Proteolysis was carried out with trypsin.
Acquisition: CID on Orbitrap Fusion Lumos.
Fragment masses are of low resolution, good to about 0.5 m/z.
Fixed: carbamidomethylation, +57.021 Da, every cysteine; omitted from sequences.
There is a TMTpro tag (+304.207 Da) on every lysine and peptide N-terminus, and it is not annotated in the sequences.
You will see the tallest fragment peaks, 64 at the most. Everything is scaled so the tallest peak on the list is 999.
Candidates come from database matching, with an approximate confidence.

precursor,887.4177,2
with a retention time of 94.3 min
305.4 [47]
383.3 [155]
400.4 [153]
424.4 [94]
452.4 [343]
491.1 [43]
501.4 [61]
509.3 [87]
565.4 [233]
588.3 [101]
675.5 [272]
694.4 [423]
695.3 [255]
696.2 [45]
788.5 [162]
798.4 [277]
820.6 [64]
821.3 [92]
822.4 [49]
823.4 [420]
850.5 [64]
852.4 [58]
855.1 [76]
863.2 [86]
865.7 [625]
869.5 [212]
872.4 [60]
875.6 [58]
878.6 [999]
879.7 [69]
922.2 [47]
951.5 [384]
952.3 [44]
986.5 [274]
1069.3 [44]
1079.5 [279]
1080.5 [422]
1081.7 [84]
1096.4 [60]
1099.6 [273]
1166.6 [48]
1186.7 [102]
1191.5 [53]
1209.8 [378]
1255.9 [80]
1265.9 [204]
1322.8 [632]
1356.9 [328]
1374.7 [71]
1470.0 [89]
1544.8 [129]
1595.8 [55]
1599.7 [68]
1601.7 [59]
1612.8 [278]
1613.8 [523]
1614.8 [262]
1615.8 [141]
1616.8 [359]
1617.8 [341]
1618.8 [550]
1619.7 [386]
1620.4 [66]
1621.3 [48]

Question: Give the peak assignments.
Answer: y4 at 509.3 | y8 at 922.2 | y9 +F at 1069.3 | b5 at 852.4 | b7 +NI at 1079.5 | b8 +S at 1166.6 | b9 +V at 1265.9 | b12 +DNT at 1595.8 | y4-H2O at 491.1 | b3-H2O at 588.3 | p-H2O^2 at 878.6

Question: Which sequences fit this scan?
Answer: EDGVFNISVDNTC, probability 0.99

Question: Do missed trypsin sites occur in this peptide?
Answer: No, none.

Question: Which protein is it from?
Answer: GMP synthase [glutamine-hydrolyzing] (GMPS, P49915), residues 125 to 137.

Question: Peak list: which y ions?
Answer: y4, y8 and y9.

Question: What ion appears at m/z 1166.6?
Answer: m/z: 1166.6 | Ion: b8 | Description: the first 8 residues (EDGVFNIS), charge 1+